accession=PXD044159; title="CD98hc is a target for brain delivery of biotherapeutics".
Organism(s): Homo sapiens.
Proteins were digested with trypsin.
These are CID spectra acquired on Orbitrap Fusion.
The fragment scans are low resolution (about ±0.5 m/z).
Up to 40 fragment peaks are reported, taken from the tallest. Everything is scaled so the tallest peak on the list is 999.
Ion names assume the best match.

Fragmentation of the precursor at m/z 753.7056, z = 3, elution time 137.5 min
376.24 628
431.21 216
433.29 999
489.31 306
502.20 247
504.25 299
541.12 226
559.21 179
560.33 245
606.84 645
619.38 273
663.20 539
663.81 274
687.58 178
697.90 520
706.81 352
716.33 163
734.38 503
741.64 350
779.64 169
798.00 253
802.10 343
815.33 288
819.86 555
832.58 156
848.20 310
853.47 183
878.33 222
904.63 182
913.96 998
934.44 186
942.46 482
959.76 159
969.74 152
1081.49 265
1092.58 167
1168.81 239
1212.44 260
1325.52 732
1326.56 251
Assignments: 376.24 [y1+ +K[+229.1629]], 433.29 [y2+ +G], 504.25 [y3+ +A], 619.38 [y4+ +D], 734.38 [y5+ +D], 934.44 [y7+ +SL], 1081.49 [b7+], 1212.44 [b8+ +M], 606.84 [b8++], 1325.52 [b9+ +I], 663.20 [b9++], 706.81 [b10++ +S], 878.33 [b13++ +LDD], 913.96 [b14++ +A], 942.46 [b15++ +G], 716.33 [y5-H2O+], 697.90 [b10-H2O++], 1326.56 [b9+ isotope]
Top hit: [+229.1629]-GNC[+57.0215]EDYLMISLDDAGK[+229.1629] (99%)
Mods: a TMT 6/10/11-plex tag on the N-terminus, carbamidomethylation on C3 and a TMT 6/10/11-plex tag on K16
Elemental formula: C90[13C]8H157N21[15N]2O33S2
Error: -0.7 ppm
Bond coverage: 9 of 15
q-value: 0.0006
Protein's organism: Homo sapiens
Measured neutral mass: 2258.095 Da
Residues the ladder does not order: G1-L7